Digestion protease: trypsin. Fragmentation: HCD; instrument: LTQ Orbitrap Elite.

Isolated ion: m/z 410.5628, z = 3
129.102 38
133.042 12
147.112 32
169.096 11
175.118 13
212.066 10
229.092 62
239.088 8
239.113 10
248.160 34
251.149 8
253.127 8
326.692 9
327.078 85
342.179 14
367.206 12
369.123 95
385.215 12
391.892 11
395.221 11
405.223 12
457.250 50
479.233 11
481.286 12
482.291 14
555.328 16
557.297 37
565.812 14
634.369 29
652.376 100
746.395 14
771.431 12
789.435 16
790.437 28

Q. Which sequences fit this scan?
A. VNNIHPAVHTK, 99%

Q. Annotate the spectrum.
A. 652.38 is y(6), 229.09 is internal NN, 129.10 is y(1)-H2O, 557.30 is y(10)-NH3++, 248.16 is y(2), 147.11 is y(1), 634.37 is y(6)-H2O, 555.33 is y(5), 789.44 is y(7), 342.18 is internal NNI, 746.40 is b(7), 771.43 is y(7)-H2O, 385.22 is y(3), 405.22 is internal HPAV, 367.21 is y(3)-H2O, 395.22 is y(7)++, 479.23 is internal NNIH, 169.10 is internal PA, 239.11 is internal HT, 326.69 is y(6)++, 251.15 is internal IH

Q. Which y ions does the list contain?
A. y1, y2, y3, y5, y6 and y7.

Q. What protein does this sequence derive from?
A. Lysine-specific demethylase 6A (KDM6A, O15550), residues 800 to 810; the same sequence is also encoded elsewhere (other genes: 1).

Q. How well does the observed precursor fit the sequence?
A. The calculated m/z equals 410.5632; accordingly, the error equals -0.9 ppm.

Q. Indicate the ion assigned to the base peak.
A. The ion observed at m/z 652.376 is y(6). It represents the last 6 residues (PAVHTK), charge 1+.